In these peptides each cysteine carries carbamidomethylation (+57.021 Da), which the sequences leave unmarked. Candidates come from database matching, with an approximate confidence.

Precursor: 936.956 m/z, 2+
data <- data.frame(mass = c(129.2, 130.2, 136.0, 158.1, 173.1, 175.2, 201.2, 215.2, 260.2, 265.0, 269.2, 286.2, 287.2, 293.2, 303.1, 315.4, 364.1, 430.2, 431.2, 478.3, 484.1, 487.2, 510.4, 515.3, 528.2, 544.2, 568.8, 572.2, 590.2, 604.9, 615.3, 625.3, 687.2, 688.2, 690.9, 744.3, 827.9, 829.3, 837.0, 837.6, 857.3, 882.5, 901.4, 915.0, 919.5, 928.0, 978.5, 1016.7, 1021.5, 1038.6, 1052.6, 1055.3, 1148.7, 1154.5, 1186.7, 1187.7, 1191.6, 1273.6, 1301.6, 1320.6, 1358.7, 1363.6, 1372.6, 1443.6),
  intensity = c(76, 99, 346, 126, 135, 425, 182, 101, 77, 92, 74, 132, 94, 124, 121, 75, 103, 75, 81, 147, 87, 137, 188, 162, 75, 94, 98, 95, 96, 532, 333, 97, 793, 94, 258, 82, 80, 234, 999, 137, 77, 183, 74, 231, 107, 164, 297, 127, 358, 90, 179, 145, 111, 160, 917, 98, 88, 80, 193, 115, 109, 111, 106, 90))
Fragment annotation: 175.2: y1; 303.1: y3; 919.5: y9; 1016.7: y10; 1186.7: y12; 1358.7: y14; 837.0: y16^2; 201.2: b2; 364.1: b3; 515.3: b4; 687.2: b6; 744.3: b7; 857.3: b8; 1055.3: b10; 1154.5: b11; 158.1: y1-NH3; 286.2: y3-NH3; 827.9: y16-H2O^2; 173.1: a2; 487.2: a4; 544.2: a5; 829.3: a8; 1273.6: a12; 572.2: b5 or y6; 1301.6: b12 or y13; 928.0: precursor-H2O^2; 136.0: Y immonium; 688.2: b6 M+1; 1187.7: y12 M+1
Top hit: AEYEGDGIPTVFVAVAGR and a sodium ion in place of a proton (+21.982 Da), position not fixed by the fragments [90%]
Protein match: Bifunctional phosphoribosylaminoimidazole carboxylase/phosphoribosylaminoimidazole succinocarboxamide synthetase (PAICS, P22234)
Residues: 314-331
Taxon: Homo sapiens
Observed mass: 1871.897 Da

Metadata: Sampled organism(s): Homo sapiens. The sample: run type: fraction series; strain: HCCLM3; material: cultured cells; health: hepatocellular carcinoma; medium: DMEM with 10% fetal bovine serum; extract: whole-cell lysate tryptic peptides, high-pH reversed-phase fractionated; fraction: 4. Digestion enzyme: trypsin. Acquisition: HCD on Q Exactive HF. The fragment scans are low resolution (about ±0.5 m/z).